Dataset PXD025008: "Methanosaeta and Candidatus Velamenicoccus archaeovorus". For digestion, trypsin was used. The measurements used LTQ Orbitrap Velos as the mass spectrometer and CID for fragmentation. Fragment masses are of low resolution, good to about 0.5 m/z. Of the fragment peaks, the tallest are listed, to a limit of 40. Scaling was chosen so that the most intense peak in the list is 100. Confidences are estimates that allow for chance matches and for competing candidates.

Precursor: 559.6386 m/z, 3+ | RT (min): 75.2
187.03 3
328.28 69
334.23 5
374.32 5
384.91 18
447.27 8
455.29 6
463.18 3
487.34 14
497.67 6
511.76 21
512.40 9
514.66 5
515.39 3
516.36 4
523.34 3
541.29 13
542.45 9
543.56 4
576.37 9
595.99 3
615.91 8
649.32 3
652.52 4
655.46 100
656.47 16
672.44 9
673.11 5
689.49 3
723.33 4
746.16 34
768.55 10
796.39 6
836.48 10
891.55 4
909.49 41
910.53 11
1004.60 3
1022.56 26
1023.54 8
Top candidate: GEFISDFILPALQAR
Confidence in the match: 0.99
Modified residues: none | Chemical formula: C78H121N19O22 | Monoisotopic mass: 1675.8934 Da | Mass error: +0.4 ppm | Explained intensity: 86% | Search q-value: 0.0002 | Measured neutral mass: 1675.894 Da | Stretches of unproven order: G1-E2, S5-D6, P10-A11, Q13-R15
Peak assignments:
- 187.03: b2
- 328.28: y6++
- 334.23: b3
- 374.32: y3
- 384.91: y7++
- 447.27: b4
- 455.29: b8++
- 487.34: y4
- 511.76: b9++
- 516.36: b5-H2O
- 541.29: y5-NH3
- 595.99: b11++
- 615.91: y11++
- 649.32: b6
- 652.52: b12++
- 655.46: y6
- 656.47: y6 isotope
- 672.44: y12++
- 746.16: y13++
- 768.55: y7
- 796.39: b7
- 891.55: b8-H2O
- 909.49: b8
- 910.53: b8 isotope
- 1004.60: b9-H2O
- 1022.56: b9
- 1023.54: b9 isotope